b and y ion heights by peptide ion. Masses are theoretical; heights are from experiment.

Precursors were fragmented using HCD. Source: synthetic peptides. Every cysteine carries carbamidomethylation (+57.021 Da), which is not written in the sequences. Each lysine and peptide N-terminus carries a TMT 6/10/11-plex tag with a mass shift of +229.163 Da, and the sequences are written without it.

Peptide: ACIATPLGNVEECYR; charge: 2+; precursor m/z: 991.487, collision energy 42
* 175.119 / 0.41 <y1>
* 301.207 / 0.69 <b1>
* 338.182 / 0.12 <y2>
* 461.238 / 1.00 <b2>
* 498.213 / 0.19 <y3>
* 574.322 / 0.39 <b3>
* 627.255 / 0.14 <y4>
* 645.359 / 0.38 <b4>
* 746.407 / 0.20 <b5>
* 756.298 / 0.03 <y5>
* 855.367 / 0.03 <y6>
* 956.544 / 0.01 <b7>
* 1013.565 / 0.02 <b8>
* 1026.431 / 0.03 <y8>
* 1127.608 / 0.02 <b9>
* 1236.568 / 0.05 <y10>
* 1408.653 / 0.01 <y12>

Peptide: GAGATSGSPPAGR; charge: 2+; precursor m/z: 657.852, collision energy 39
* 175.119 / 0.41 <y1>
* 232.140 / 0.07 <y2>
* 287.192 / 0.30 <b1>
* 303.178 / 0.04 <y3>
* 358.229 / 0.24 <b2>
* 400.230 / 0.11 <y4>
* 415.250 / 0.18 <b3>
* 486.287 / 0.34 <b4>
* 497.283 / 0.56 <y5>
* 584.315 / 0.07 <y6>
* 587.335 / 0.26 <b5>
* 641.337 / 0.14 <y7>
* 674.367 / 0.16 <b6>
* 728.369 / 0.18 <y8>
* 731.389 / 0.38 <b7>
* 818.421 / 1.00 <b8>
* 829.416 / 0.19 <y9>
* 900.453 / 0.09 <y10>
* 957.475 / 0.25 <y11>
* 1028.512 / 0.15 <y12>
* 1083.563 / 0.04 <b11>
* 1140.585 / 0.16 <b12>

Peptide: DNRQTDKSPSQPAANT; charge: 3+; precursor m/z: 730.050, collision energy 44
* 120.066 / 0.14 <y1>
* 234.108 / 0.17 <y2>
* 308.174 / 0.19 <b3^2+>
* 345.197 / 1.00 <b1>
* 372.204 / 0.08 <b4^2+>
* 473.235 / 0.17 <y5>
* 480.241 / 0.82 <b6^2+>
* 658.870 / 0.19 <b7^2+>
* 702.386 / 0.31 <b8^2+>
* 750.912 / 0.08 <b9^2+>
* 794.428 / 0.51 <b10^2+>
* 844.447 / 0.64 <b5>
* 858.457 / 0.71 <b11^2+>
* 906.984 / 0.08 <b12^2+>
* 959.474 / 0.78 <b6>

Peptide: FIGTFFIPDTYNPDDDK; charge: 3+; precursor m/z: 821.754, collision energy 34
* 376.276 / 0.26 <y1>
* 377.239 / 0.07 <b1>
* 409.708 / 0.28 <y5^2+>
* 466.730 / 0.06 <y6^2+>
* 490.323 / 0.06 <b2>
* 491.303 / 0.20 <y2>
* 547.344 / 0.04 <b3>
* 606.330 / 0.20 <y3>
* 648.392 / 0.16 <b4>
* 704.825 / 0.13 <y10^2+>
* 721.357 / 0.13 <y4>
* 795.460 / 0.56 <b5>
* 818.409 / 1.00 <y5>
* 932.452 / 0.27 <y6>
* 942.529 / 0.96 <b6>
* 1055.613 / 0.65 <b7>
* 1095.516 / 0.08 <y7>
* 1196.563 / 0.05 <y8>
* 1408.643 / 0.20 <y10>

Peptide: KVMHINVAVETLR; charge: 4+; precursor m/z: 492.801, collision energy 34
* 175.119 / 0.08 <y1>
* 288.203 / 0.02 <y2>
* 309.184 / 0.01 <y5^2+>
* 318.870 / 0.09 <b4^3+>
* 343.752 / 0.03 <b2^2+>
* 356.565 / 0.06 <b5^3+>
* 389.251 / 0.11 <y3>
* 394.579 / 0.80 <b6^3+>
* 409.272 / 0.25 <b3^2+>
* 427.602 / 0.14 <b7^3+>
* 451.281 / 0.06 <b8^3+>
* 477.802 / 1.00 <b4^2+>
* 518.293 / 0.21 <y4>
* 534.344 / 0.15 <b5^2+>
* 591.365 / 0.29 <b6^2+>
* 617.362 / 0.30 <y5>
* 640.899 / 0.06 <b7^2+>
* 676.418 / 0.06 <b8^2+>
* 688.399 / 0.28 <y6>
* 787.467 / 0.09 <y7>
* 817.537 / 0.03 <b3>
* 901.510 / 0.08 <y8>

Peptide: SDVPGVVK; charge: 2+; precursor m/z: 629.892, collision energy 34
* 317.202 / 0.09 <b1>
* 364.747 / 0.03 <y5^2+>
* 376.276 / 0.33 <y1>
* 432.229 / 1.00 <b2>
* 475.344 / 0.15 <y2>
* 531.298 / 0.44 <b3>
* 574.413 / 0.02 <y3>
* 628.350 / 0.02 <b4>
* 631.434 / 0.04 <y4>
* 685.372 / 0.03 <b5>
* 728.487 / 0.40 <y5>
* 784.440 / 0.05 <b6>
* 827.555 / 0.10 <y6>
* 883.509 / 0.04 <b7>
* 942.582 / 0.02 <y7>